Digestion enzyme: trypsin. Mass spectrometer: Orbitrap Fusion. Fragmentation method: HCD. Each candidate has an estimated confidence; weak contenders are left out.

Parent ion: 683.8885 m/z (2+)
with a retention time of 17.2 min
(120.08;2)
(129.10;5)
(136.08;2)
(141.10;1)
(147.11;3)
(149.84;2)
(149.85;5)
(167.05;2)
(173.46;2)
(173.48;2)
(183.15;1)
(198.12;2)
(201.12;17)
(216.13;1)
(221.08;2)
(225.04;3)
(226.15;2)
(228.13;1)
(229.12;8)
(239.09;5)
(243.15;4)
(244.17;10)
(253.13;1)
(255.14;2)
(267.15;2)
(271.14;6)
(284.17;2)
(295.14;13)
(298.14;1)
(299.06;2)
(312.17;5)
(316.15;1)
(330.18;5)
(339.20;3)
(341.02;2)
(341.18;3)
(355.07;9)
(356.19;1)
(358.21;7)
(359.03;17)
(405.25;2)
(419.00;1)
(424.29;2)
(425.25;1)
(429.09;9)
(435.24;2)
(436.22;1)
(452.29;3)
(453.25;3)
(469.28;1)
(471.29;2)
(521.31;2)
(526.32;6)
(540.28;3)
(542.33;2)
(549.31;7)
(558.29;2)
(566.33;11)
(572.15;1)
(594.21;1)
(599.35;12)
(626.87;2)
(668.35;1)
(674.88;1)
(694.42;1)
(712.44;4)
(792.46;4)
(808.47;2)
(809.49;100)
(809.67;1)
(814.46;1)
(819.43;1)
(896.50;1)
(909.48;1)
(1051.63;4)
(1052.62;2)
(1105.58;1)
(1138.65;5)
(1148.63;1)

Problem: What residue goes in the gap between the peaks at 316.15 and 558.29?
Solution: The distance between the peaks is 242.14, which fits the residue mass of lysine (K) with a diglycine remnant of ubiquitin, 242.14.

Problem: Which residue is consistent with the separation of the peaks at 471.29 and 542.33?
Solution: The step is 71.04; alanine (A) has residue mass 71.04 and matches it.

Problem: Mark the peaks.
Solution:
147.11,y1 +K
244.17,y2 +P
358.21,y3 +N
471.29,y4 +L
542.33,y5 +A
599.35,y6 +G
712.44,y7 +I
809.49,y8 +P
405.25,y8²⁺
1051.63,y9 +K(+114.04)
526.32,y9²⁺
1138.65,y10 +S
229.12,b2 +DL
316.15,b3 +S
558.29,b4 +K(+114.04)
129.10,y1-H2O
226.15,y2-H2O
341.18,y3-NH3
792.46,y8-NH3
298.14,b3-H2O
540.28,b4-H2O
201.12,a2
674.88,precursor-H2O²⁺
228.13,internal LN
312.17,internal SK(+114.04)-H2O
330.18,internal SK(+114.04)
339.20,internal PIGA
356.19,internal GALN
452.29,internal PIGAL
566.33,internal PIGALN

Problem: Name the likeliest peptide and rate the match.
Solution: DLSK(+114.04)PIGALNPK
ID confidence: 99%
Other possibilities: none in contention

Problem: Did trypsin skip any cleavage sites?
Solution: No missed cleavages.

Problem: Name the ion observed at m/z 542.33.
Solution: m/z 542.33 is identified as y5, representing the last 5 residues (ALNPK), charge 1+.